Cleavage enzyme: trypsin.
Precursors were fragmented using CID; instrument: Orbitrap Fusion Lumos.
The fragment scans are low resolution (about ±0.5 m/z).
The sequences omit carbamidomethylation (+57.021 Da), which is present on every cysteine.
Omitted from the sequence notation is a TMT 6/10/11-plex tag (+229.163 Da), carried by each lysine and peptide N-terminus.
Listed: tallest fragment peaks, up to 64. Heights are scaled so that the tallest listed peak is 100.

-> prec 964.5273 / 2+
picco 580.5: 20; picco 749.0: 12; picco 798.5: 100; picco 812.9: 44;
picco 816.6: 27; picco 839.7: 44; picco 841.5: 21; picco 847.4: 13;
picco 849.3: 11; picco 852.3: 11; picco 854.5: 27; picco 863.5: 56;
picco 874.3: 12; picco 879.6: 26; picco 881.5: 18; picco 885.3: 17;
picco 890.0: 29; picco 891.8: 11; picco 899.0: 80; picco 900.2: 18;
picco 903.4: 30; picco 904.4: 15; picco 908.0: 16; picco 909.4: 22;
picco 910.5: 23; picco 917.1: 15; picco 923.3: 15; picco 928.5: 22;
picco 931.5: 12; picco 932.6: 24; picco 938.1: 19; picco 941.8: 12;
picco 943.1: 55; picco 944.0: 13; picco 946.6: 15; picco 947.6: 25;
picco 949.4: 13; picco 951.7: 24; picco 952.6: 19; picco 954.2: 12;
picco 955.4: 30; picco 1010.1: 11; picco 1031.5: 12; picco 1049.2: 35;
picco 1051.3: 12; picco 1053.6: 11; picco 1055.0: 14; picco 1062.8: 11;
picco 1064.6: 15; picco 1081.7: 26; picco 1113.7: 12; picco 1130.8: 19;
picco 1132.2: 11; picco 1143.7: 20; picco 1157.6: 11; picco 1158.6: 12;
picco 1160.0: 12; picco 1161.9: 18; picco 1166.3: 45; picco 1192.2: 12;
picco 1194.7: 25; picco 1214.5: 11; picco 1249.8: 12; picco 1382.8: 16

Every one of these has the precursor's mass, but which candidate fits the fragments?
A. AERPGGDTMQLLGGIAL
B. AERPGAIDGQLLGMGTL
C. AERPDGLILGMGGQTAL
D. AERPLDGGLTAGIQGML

C, namely AERPDGLILGMGGQTAL. Series b and y, matched ions: 2 for A, 2 for B, 10 for C and 3 for D.

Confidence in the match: 99%
Peaks accounted for:
847.4,y9
1130.8,y12 +GLI
798.5,b5
1081.7,b8 +GLI
1194.7,b9 +L
1382.8,b11 +GM
812.9,b14 2+ +GGQ
863.5,b15 2+ +T
899.0,b16 2+ +A
951.7,b7-NH3
1064.6,b8-NH3
955.4,parent-H2O 2+
952.6,b7-NH3 isotope